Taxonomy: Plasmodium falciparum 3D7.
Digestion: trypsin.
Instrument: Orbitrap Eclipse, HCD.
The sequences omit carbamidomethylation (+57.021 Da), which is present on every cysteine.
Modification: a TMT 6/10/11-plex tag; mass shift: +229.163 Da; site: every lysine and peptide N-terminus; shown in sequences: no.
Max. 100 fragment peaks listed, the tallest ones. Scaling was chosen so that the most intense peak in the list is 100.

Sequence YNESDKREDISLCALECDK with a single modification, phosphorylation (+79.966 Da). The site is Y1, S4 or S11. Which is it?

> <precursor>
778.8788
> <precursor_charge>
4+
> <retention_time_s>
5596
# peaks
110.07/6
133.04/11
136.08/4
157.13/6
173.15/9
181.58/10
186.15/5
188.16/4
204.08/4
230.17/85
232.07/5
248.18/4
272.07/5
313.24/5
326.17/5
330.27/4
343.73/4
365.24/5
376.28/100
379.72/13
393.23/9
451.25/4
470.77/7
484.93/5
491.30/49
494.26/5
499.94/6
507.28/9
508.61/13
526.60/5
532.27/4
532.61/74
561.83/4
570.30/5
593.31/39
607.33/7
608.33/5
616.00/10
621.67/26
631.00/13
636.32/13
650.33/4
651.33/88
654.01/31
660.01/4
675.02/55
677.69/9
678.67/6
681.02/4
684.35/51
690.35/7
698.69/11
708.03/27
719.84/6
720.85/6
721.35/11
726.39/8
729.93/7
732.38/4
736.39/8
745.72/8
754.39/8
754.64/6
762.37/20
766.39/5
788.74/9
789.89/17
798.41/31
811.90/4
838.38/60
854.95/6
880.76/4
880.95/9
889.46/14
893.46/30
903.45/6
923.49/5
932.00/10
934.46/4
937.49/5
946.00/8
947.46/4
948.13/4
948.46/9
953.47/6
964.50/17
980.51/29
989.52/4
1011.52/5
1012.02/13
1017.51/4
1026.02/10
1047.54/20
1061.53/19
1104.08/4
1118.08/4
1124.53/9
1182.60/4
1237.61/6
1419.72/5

The modification is on S11: YNESDKREDIS(+79.97)LCALECDK. Placement on S11 fits b9+++ at 532.61, b9++ at 798.41 and b10++ at 854.95; placement on S4 does not. For b9+++ at 532.61, b3 at 636.32 and b9++ at 798.41, S11 gives a match and placement on Y1 gives none.

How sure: 0.99
Annotated peaks:
376.28,y1
491.30,y2
651.33,y3
326.17,y3++
893.46,y5
964.50,y6
1124.53,y7
1237.61,y8
393.23,b1
507.28,b2
636.32,b3
838.38,b5
451.25,b7+++
494.26,b8+++
798.41,b9++
532.61,b9+++
854.95,b10++
570.30,b10+++
762.37,y4-H2O
947.46,y6-NH3
1419.72,y10-H3PO4
732.38,b8-NH3++
789.89,b9-NH3++
889.46,b11-H3PO4++
946.00,b12-H3PO4++
1026.02,b13-H3PO4++
1061.53,b14-H3PO4++
1118.08,b15-H3PO4++
1182.60,b16-H3PO4++
365.24,a1
608.33,a3
754.39,precursor-H3PO4++++
204.08,int(CA-CO)
232.07,int(CA)
133.04,imm C(cam)
136.08,imm Y
230.17,cleaved tag
754.64,precursor-H3PO4++++ isotope